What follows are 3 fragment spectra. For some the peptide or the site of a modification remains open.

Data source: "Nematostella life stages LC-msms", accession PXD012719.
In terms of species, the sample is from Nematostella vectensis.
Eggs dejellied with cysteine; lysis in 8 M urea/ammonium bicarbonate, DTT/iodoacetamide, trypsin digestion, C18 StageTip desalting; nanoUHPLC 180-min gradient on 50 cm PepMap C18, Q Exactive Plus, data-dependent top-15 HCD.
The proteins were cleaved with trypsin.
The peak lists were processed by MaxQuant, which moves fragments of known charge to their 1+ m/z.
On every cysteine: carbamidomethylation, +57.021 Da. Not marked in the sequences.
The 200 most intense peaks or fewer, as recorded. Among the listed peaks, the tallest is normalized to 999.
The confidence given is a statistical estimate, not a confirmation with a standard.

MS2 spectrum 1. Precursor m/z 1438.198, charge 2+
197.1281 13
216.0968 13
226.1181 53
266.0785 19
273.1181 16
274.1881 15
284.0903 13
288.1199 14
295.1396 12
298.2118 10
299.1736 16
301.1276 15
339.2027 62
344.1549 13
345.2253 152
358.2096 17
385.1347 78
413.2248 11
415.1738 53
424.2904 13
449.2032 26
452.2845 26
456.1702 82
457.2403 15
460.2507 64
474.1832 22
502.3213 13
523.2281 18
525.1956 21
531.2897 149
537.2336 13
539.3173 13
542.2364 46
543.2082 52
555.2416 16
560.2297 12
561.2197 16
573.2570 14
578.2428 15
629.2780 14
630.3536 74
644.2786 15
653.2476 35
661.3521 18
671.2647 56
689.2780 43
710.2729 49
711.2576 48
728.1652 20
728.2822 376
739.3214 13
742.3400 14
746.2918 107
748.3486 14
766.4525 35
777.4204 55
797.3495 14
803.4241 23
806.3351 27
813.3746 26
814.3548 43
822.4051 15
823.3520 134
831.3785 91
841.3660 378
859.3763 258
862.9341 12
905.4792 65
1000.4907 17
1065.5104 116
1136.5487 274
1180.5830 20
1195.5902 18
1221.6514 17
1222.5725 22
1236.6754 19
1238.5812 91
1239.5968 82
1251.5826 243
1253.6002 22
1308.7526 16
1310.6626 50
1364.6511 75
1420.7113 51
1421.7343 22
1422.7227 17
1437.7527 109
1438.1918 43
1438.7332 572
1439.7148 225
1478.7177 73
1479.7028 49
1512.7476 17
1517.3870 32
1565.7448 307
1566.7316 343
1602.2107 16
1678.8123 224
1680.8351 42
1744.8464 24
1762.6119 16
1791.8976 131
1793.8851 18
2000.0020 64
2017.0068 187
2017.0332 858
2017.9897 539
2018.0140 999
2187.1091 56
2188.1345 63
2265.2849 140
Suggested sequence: EGTDASQGIPQLISNIDACQFVADAVR - favoured
Measured neutral mass: 2874.381 Da
Annotation:
int(SQ): 216.0968
int(PQ): 226.1181
int(SQG): 273.1181
y2: 274.1881
b3: 288.1199
int(IPQ): 339.2027
int(ASQG): 344.1549
y3: 345.2253
b4-H2O: 385.1347
int(IPQL): 452.2845
b5-H2O: 456.1702
y4: 460.2507
b5: 474.1832
y5: 531.2897
int(PQLIS): 539.3173
b6-H2O: 543.2082
b6: 561.2197
y6: 630.3536
b7-H2O: 671.2647
b7: 689.2780
b8-H2O: 728.2822
b8: 746.2918
y7: 777.4204
a9: 831.3785
b9-H2O: 841.3660
b9: 859.3763
y8: 905.4792
y18-NH3 2+: 1000.4907
y9: 1065.5104
y10: 1136.5487
y11: 1251.5826
b13: 1310.6626
y12: 1364.6511
precursor 2+: 1438.1918
y13: 1478.7177
y14: 1565.7448
y15: 1678.8123
y16: 1791.8976
b18-NH3: 1793.8851
y18-NH3: 2000.0020
y18: 2017.0068
y20: 2187.1091

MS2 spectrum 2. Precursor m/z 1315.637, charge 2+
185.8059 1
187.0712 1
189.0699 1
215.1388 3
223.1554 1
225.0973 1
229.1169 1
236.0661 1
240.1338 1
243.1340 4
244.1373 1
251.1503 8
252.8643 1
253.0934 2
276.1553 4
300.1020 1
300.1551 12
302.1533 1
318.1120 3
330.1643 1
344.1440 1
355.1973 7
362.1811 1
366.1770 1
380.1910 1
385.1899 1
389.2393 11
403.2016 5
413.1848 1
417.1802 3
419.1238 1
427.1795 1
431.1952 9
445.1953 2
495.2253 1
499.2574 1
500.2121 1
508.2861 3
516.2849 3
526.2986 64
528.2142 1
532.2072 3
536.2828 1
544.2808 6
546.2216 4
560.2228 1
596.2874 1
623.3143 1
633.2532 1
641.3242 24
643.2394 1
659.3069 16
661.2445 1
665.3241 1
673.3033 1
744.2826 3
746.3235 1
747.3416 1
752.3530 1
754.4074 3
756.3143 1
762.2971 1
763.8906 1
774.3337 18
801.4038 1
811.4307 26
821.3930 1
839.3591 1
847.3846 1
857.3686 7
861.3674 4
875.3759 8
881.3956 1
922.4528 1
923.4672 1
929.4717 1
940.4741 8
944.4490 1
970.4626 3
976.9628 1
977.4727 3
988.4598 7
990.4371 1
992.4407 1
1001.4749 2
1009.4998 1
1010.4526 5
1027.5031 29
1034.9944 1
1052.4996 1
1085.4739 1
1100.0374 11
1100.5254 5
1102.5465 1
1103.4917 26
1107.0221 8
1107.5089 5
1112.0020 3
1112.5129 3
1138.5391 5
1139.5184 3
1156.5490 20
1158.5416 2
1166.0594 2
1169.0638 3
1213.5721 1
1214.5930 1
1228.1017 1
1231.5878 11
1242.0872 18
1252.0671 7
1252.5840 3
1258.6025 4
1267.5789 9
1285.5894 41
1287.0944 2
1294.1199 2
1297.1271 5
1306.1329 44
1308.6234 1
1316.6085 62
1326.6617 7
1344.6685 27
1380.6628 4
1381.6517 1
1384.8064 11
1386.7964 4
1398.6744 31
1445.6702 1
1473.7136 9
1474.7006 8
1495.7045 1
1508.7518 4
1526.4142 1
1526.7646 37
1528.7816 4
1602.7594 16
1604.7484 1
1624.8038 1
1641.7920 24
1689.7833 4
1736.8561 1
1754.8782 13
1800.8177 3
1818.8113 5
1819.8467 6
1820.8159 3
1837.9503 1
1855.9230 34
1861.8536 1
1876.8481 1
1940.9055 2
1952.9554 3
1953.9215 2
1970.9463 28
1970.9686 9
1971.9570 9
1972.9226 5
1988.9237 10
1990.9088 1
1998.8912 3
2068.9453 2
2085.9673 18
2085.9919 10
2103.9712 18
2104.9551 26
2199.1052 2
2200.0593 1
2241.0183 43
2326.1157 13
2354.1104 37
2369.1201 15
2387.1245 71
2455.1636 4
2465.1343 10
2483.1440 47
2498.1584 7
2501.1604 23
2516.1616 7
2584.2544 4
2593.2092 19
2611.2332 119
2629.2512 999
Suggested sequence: IEGMLDDTLDKIEESEGIDHLEK with an M+1 precursor - secure
PTMs: none
Explained intensity: 82%
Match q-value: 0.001
Measured neutral mass: 2629.259 Da (M+1 peak)
Annotation:
int(EG): 187.0712
int(GM): 189.0699
a2: 215.1388
int(HL-CO): 223.1554
int(DH-CO): 225.0973
int(LD): 229.1169
b2: 243.1340
b2 isotope: 244.1373
int(HL): 251.1503
int(DH): 253.0934
y2: 276.1553
int(EGM-H2O): 300.1020
b3: 300.1551
int(GML): 302.1533
int(EGM): 318.1120
int(DTL): 330.1643
int(LDD): 344.1440
int(HLE-H2O): 362.1811
int(IDH): 366.1770
int(HLE): 380.1910
y3: 389.2393
a4: 403.2016
b4-H2O: 413.1848
int(GMLD): 417.1802
b4: 431.1952
int(LDDT): 445.1953
y4-H2O: 508.2861
a5: 516.2849
y4: 526.2986
b5: 544.2808
y5-H2O: 623.3143
y5: 641.3242
b6: 659.3069
y6: 754.4074
y13 2+: 763.8906
b7: 774.3337
y7: 811.4307
a8: 847.3846
b8-H2O: 857.3686
b8: 875.3759
y8: 940.4741
b9-H2O: 970.4626
y17-NH3 2+: 977.4727
b9: 988.4598
y9-H2O: 1009.4998
y9: 1027.5031
b10-H2O: 1085.4739
y19 2+: 1100.0374
b10: 1103.4917
b20-H2O 2+: 1112.0020
b20-H2O 2+ isotope: 1112.5129
y10-H2O: 1138.5391
y10-NH3: 1139.5184
y10: 1156.5490
b11-H2O: 1213.5721
b11: 1231.5878
b22 2+: 1242.0872
y11-H2O: 1267.5789
y11: 1285.5894
precursor-H2O 2+: 1306.1329
b12-H2O: 1326.6617
b12: 1344.6685
y12-H2O: 1380.6628
y12: 1398.6744
b13: 1473.7136
y13-H2O: 1508.7518
y13: 1526.7646
b14: 1602.7594
y14: 1641.7920
b15: 1689.7833
y15-H2O: 1736.8561
y15: 1754.8782
b16-H2O: 1800.8177
y16: 1855.9230
y17-H2O: 1952.9554
y17-NH3: 1953.9215
y17: 1970.9463
y17 isotope: 1971.9570
b18: 1988.9237
y18-NH3: 2068.9453
y18: 2085.9673
b19: 2103.9712
b20: 2241.0183
a21: 2326.1157
b21: 2354.1104
y21-H2O: 2369.1201
y21: 2387.1245
a22: 2455.1636
b22-H2O: 2465.1343
b22: 2483.1440
y22-H2O: 2498.1584
y22: 2516.1616
precursor: 2629.2512

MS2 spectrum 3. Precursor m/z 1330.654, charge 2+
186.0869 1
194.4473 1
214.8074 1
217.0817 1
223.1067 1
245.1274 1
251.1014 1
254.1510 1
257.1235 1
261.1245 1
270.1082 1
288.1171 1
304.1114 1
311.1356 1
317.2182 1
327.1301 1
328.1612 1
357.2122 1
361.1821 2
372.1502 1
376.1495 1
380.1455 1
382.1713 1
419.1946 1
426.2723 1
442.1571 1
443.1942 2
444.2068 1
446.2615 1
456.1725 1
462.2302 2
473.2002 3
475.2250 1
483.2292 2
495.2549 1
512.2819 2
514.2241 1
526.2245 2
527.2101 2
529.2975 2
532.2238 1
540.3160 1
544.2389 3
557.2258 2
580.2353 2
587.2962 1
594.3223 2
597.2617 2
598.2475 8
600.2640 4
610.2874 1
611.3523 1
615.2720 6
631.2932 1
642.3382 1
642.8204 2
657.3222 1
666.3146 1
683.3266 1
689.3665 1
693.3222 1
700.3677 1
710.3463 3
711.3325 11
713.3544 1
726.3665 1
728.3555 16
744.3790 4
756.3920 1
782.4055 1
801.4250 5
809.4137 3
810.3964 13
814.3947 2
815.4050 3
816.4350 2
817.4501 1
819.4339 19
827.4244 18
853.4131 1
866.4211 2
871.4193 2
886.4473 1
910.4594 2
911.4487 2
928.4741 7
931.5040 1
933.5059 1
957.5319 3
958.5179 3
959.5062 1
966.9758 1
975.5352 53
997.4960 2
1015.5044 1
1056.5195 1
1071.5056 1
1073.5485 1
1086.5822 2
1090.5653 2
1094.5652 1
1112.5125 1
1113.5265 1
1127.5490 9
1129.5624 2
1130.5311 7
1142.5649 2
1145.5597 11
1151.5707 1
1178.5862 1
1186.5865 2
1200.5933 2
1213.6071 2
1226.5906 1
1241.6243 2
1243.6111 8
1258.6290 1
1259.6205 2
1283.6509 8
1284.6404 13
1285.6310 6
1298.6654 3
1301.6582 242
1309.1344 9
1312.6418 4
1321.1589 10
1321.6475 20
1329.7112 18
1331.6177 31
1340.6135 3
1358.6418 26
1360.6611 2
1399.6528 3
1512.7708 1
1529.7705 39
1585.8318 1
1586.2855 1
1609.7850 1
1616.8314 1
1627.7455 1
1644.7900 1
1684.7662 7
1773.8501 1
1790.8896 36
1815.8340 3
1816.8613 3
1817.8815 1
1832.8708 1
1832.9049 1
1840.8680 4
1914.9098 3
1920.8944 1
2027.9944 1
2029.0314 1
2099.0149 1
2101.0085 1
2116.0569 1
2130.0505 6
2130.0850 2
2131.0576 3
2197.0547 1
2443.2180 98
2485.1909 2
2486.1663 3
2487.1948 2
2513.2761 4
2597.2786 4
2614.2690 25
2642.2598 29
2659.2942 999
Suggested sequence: TDANAAALVTSDIDPNDRPFLTGER with an M+1 precursor - probable
PTMs: none
Explained intensity: 85%
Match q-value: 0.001
Measured neutral mass: 2659.293 Da (M+1 peak)
Annotation:
b2: 217.0817
int(ANA): 257.1235
b3-H2O: 270.1082
b3: 288.1171
int(TSD): 304.1114
int(DPN): 327.1301
int(ANAA): 328.1612
y3: 361.1821
int(DANA): 372.1502
int(DPND): 442.1571
b5-NH3: 456.1725
y4: 462.2302
b5: 473.2002
int(PNDR): 483.2292
b6-H2O: 526.2245
b6-NH3: 527.2101
b6: 544.2389
b7-H2O: 597.2617
b7-NH3: 598.2475
b7: 615.2720
b8-H2O: 710.3463
b8-NH3: 711.3325
b8: 728.3555
y7-H2O: 801.4250
b9-H2O: 809.4137
b9-NH3: 810.3964
y14-NH3 2+: 814.3947
y7: 819.4339
b9: 827.4244
y15 2+: 866.4211
b10-H2O: 910.4594
b10-NH3: 911.4487
b10: 928.4741
y8-H2O: 957.5319
y8-NH3: 958.5179
y8: 975.5352
b11-H2O: 997.4960
b11: 1015.5044
y9: 1090.5653
b12-H2O: 1112.5125
y21 2+: 1129.5624
b12: 1130.5311
y22 2+: 1186.5865
y23-NH3 2+: 1213.6071
b13-NH3: 1226.5906
b13: 1243.6111
y11-H2O: 1283.6509
y11-NH3: 1284.6404
y11: 1301.6582
precursor-NH3 2+: 1321.6475
b14: 1358.6418
y12-NH3: 1399.6528
y13: 1529.7705
y14: 1644.7900
b17: 1684.7662
y16-NH3: 1815.8340
y16: 1832.8708
b18: 1840.8680
y17-NH3: 1914.9098
b19-NH3: 1920.8944
y18-NH3: 2027.9944
y19: 2116.0569
y23: 2443.2180
b24: 2485.1909
precursor: 2659.2942